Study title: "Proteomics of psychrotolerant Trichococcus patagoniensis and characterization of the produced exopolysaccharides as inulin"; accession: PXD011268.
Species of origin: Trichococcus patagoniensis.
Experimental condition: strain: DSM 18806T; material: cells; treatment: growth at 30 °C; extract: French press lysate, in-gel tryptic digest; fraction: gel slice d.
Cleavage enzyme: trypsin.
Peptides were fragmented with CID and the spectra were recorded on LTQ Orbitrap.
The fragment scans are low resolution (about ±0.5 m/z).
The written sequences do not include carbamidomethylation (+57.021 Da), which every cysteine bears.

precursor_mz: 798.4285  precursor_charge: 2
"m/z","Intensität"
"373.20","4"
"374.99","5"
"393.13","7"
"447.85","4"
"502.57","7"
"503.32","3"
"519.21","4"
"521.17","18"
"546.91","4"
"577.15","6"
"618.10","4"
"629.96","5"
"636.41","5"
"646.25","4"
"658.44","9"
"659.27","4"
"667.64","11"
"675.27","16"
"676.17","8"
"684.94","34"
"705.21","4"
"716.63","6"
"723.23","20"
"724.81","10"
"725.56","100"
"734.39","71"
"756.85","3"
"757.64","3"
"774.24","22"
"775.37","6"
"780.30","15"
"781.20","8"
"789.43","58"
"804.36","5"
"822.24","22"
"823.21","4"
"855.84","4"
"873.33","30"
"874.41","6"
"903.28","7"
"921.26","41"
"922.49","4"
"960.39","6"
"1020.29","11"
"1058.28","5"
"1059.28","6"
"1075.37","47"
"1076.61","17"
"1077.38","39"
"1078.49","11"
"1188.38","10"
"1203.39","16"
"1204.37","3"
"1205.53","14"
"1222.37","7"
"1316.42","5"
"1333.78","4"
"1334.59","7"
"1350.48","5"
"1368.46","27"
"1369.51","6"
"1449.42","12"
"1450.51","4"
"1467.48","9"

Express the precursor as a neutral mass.
1594.842 Da [(m/z − 1.00728) × 2].

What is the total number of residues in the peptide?
Number of residues: 14.

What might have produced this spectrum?
KVYQGVVVSDKMDK
How sure: near certain, 99%

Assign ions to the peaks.
y3 at 393.13 | y4 at 521.17 | y6 at 723.23 | y7 at 822.24 | y8 at 921.26 | y9 at 1020.29 | y10 at 1077.38 | y11 at 1205.53 | y12 at 1368.46 | y12^2+ at 684.94 | y13 at 1467.48 | y13^2+ at 734.39 | b4 at 519.21 | b6 at 675.27 | b7 at 774.24 | b8 at 873.33 | b9 at 960.39 | b10 at 1075.37 | b11 at 1203.39 | b12 at 1334.59 | b12^2+ at 667.64 | b13 at 1449.42 | y3-18 at 374.99 | y5-18 at 618.10 | y6-18 at 705.21 | y8-18 at 903.28 | y10-18 at 1059.28 | y11-17 at 1188.38 | y12-18 at 1350.48 | b10-17 at 1058.28 | b12-18 at 1316.42 | precursor-18^2+ at 789.43 | b6 M+1 at 676.17 | b7 M+1 at 775.37 | y7 M+1 at 823.21 | b8 M+1 at 874.41 | y10 M+1 at 1078.49 | b11 M+1 at 1204.37 | y12 M+1 at 1369.51

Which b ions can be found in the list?
b4, b6, b7, b8, b9, b10, b11, b12 and b13.

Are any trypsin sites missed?
2 found, after K1 and K11.

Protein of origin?
Small ribosomal subunit protein uS17 (rpsQ, A0A2T5IP95), residues 9 to 22.

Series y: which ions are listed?
y3, y4, y6, y7, y8, y9, y10, y11, y12 and y13.